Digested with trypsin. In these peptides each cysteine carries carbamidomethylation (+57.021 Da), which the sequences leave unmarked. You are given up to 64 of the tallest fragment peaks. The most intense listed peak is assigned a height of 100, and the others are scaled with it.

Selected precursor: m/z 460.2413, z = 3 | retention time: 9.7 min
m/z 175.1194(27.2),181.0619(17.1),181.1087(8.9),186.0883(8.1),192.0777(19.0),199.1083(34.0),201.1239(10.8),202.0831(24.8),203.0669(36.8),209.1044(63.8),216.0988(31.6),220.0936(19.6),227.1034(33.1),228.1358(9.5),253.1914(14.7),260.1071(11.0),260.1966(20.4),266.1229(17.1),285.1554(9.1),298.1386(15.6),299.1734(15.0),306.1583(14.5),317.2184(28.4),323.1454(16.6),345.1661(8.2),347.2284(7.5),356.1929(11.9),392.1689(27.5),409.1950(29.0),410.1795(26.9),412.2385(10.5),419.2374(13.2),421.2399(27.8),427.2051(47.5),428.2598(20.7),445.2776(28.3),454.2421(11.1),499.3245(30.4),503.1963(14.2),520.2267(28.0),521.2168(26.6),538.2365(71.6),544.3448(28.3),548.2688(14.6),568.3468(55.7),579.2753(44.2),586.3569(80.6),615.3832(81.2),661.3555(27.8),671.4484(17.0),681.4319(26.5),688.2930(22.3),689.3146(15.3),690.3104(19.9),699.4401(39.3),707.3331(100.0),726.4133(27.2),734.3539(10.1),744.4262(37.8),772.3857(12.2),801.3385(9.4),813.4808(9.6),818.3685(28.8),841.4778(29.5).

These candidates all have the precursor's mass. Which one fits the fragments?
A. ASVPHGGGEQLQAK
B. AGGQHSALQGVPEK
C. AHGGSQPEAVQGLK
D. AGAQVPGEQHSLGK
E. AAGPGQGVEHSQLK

AHGGSQPEAVQGLK, option C. The number of matched b and y ions is 0 for A, 4 for B, 13 for C, 1 for D and 1 for E.

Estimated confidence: secure
Labelled peaks: 260.1966 y2, 317.2184 y3, 445.2776 y4, 544.3448 y5, 615.3832 y6, 744.4262 y7, 841.4778 y8, 421.2399 y8^2+, 209.1044 b2, 266.1229 b3, 323.1454 b4, 410.1795 b5, 538.2365 b6, 726.4133 y7-H2O, 412.2385 y8-H2O^2+, 392.1689 b5-H2O, 520.2267 b6-H2O, 181.1087 a2, 454.2421 parent-H2O^3+, 202.0831 internal GGS, 285.1554 internal VQG, 298.1386 internal PEA, 299.1734 internal AVQ, 356.1929 internal AVQG